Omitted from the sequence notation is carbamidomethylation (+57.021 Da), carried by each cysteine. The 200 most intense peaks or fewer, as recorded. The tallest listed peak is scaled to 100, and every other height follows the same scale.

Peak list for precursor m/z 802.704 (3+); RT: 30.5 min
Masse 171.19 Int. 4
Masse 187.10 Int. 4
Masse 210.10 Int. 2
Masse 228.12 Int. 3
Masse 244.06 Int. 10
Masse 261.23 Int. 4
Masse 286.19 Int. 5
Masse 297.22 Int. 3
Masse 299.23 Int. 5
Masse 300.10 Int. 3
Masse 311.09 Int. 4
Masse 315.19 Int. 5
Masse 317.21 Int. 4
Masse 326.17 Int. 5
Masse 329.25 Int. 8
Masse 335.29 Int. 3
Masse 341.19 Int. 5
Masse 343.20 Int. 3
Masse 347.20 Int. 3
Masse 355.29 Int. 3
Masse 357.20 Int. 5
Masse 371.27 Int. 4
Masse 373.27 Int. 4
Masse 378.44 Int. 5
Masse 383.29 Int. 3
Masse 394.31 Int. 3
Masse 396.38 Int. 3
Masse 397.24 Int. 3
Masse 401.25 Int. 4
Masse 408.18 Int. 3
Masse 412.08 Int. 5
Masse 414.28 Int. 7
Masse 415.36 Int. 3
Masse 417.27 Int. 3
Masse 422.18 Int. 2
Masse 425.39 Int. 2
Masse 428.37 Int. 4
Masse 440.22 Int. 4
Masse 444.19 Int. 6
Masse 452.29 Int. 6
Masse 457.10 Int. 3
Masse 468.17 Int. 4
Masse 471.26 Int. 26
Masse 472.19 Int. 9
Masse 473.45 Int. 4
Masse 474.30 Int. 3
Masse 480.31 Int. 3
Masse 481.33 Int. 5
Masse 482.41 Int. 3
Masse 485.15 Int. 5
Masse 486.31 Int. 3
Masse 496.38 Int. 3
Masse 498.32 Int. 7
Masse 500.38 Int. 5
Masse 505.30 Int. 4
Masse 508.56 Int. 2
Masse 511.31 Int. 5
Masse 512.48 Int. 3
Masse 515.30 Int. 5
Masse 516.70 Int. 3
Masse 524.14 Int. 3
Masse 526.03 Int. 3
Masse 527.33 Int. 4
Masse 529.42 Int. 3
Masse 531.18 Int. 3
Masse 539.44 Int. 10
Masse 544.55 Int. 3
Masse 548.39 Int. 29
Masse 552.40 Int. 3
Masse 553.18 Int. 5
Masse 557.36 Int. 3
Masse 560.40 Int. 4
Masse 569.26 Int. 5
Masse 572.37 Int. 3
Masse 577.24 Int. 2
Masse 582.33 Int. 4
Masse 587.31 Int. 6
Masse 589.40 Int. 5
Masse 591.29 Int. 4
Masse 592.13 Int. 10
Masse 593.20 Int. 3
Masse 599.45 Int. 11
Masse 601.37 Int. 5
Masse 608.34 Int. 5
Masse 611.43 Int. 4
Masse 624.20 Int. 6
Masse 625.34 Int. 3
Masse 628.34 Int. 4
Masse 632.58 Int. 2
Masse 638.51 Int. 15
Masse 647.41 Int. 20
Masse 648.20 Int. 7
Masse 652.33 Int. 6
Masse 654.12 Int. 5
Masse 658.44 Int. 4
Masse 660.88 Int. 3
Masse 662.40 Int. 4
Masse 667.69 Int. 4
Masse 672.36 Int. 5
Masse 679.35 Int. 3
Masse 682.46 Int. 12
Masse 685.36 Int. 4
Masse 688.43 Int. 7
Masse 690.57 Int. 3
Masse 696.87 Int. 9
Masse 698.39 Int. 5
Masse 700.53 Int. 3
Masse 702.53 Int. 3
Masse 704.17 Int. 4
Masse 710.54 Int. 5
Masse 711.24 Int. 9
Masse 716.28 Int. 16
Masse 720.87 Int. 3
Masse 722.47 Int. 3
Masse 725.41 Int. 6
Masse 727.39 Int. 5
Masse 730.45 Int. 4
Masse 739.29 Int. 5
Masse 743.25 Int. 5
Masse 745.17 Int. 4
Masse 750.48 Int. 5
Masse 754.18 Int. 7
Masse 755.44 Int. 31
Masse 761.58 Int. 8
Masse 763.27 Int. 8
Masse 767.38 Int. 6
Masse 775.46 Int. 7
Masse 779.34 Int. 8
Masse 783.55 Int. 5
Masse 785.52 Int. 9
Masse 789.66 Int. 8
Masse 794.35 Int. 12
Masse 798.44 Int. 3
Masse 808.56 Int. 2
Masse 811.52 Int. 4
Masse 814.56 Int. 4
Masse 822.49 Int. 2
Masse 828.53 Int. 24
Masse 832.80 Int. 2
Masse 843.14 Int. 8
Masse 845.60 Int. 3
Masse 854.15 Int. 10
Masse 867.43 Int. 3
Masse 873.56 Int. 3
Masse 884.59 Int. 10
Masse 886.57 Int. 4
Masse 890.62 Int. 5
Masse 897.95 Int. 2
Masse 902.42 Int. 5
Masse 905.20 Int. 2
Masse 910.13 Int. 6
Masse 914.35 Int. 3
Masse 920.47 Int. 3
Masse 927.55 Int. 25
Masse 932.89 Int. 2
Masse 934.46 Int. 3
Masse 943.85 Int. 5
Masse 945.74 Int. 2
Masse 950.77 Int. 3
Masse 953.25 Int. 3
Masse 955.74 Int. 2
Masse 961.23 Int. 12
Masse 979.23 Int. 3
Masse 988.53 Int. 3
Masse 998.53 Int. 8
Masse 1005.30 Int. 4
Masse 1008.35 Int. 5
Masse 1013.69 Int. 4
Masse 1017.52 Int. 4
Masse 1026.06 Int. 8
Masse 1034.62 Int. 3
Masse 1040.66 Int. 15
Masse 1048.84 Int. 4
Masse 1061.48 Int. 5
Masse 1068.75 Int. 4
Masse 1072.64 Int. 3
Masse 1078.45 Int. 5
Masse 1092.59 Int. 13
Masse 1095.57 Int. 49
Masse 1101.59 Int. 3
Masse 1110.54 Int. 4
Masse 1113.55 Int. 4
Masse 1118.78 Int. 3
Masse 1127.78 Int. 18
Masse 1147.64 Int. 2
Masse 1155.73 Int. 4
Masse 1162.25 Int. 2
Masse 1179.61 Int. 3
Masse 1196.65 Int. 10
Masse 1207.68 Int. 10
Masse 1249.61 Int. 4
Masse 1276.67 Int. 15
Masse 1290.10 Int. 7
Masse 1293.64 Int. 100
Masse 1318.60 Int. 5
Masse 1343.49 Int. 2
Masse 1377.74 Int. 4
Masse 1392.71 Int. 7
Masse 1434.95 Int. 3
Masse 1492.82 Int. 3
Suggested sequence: ADGLETIEGQVPTPNEPADHCR (confident, 99%)
Mods: only the fixed ones
Calculated monoisotopic mass: 2405.0918 Da
Cleavages seen: 15 of 21
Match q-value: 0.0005
Neutral mass: 2405.090 Da
Fragment assignments:
187.10  b2
244.06  b3 or b5++
335.29  y2
357.20  b4
548.39  b11-H2O++ or y9++
638.51  y11-H2O++
647.41  y11++ or b13-H2O++
658.44  y5
682.46  b7-H2O
696.87  y12++
700.53  b7
755.44  y6
779.34  y21+++
854.15  y15++
884.59  y7
886.57  b9
961.23  y17++
998.53  y8
1095.57  y9
1113.55  b11
1196.65  y10
1276.67  y11-NH3
1293.64  y11
1392.71  y12

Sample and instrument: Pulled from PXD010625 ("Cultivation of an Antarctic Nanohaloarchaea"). Conditions of this sample: run type: fraction series; organism: Candidatus Nanohaloarchaeum antarcticus with Halorubrum lacusprofundi (enrichment co-culture); material: cells (whole cell protein extract); extract: SDS-PAGE gel slice, in-gel trypsin digest; fraction: gel slice 175-315 kDa. Proteins were cut into peptides with trypsin. Note that the instrument was Orbitrap Fusion Lumos. Fragment tolerance: 0.5 m/z.